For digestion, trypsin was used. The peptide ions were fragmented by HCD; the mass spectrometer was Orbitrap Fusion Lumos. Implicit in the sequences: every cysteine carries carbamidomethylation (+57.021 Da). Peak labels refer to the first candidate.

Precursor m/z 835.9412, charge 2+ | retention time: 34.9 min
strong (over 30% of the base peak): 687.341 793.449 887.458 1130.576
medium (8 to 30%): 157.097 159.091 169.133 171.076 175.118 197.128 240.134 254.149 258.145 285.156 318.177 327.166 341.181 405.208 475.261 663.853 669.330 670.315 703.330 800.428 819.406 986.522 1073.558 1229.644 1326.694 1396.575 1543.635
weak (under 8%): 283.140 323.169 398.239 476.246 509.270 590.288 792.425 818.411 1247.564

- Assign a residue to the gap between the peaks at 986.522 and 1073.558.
  Taking the difference yields 87.036, in agreement with serine (S), residue mass 87.032.

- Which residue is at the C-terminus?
  Lysine [K].

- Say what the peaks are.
  318.177 y3 | 405.208 y4 | 476.246 y5 | 590.288 y6 | 687.341 y7 | 800.428 y8 | 887.458 y9 | 986.522 y10 | 1073.558 y11 | 1130.576 y12 | 1229.644 y13 | 1326.694 y14 | 663.853 y14++ | 157.097 b2 | 258.145 b3 | 669.330 y7-H2O | 670.315 y7-NH3 | 240.134 b3-H2O | 327.166 b4-H2O | 169.133 int PV-CO | 197.128 int PV | 254.149 int PVG | 283.140 int PNA | 341.181 int SPVG

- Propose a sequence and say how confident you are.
  1. GVTSPVGSVSLPNASNGK	very strong

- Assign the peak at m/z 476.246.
  The signal at m/z 476.246 is annotated y5: the last 5 residues (ASNGK), charge 1+.

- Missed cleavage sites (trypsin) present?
  Count: 0.

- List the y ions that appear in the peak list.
  y3, y4, y5, y6, y7, y8, y9, y10, y11, y12, y13 and y14.

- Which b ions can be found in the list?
  b2 and b3.